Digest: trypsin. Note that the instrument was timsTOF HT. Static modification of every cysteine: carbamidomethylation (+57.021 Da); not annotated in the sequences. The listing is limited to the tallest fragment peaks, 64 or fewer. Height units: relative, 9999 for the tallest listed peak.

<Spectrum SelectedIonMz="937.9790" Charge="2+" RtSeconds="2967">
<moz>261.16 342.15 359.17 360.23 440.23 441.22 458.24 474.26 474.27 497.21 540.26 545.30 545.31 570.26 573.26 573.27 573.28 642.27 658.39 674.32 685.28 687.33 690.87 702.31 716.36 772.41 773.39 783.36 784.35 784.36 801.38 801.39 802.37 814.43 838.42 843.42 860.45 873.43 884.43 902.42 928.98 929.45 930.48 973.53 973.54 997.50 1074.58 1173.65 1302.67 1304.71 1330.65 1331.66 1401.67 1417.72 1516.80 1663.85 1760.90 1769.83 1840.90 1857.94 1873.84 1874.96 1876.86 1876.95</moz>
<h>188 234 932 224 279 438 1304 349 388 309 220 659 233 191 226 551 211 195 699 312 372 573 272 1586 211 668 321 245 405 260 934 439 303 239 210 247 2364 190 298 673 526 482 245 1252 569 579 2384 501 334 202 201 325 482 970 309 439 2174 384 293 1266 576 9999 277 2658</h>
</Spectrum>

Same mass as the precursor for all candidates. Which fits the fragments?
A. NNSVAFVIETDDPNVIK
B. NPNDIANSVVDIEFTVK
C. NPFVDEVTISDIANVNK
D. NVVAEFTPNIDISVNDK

C, namely NPFVDEVTISDIANVNK. How many b and y ions does each candidate match? 1 for A, 2 for B, 21 for C and 1 for D.

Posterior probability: 99%
Fragment annotation: 342.15 is b3-NH3+ | 359.17 is b3+ | 360.23 is y3+ | 440.23 is b4-H2O+ | 441.22 is b4-NH3+ | 458.24 is b4+ | 474.26 is y4+ | 545.30 is y5+ | 573.27 is b5+ | 658.39 is y6+ | 674.32 is a6+ | 685.28 is b6-NH3+ | 687.33 is internal-PFVDEV | 702.31 is b6+ | 773.39 is a7+ | 783.36 is b7-H2O+ | 784.36 is b7-NH3+ | 801.38 is b7+ | 843.42 is y8-NH3+ | 860.45 is y8+ | 884.43 is b8-H2O+ | 902.42 is b8+ | 928.98 is precursor-H2O++ | 929.45 is precursor-NH3++ | 973.53 is y9+ | 997.50 is b9-H2O+ | 1074.58 is y10+ | 1173.65 is y11+ | 1302.67 is y12+ | 1330.65 is b12+ | 1331.66 is b12+ isotope | 1401.67 is b13+ | 1417.72 is y13+ | 1516.80 is y14+ | 1663.85 is y15+ | 1760.90 is y16+ | 1874.96 is precursor+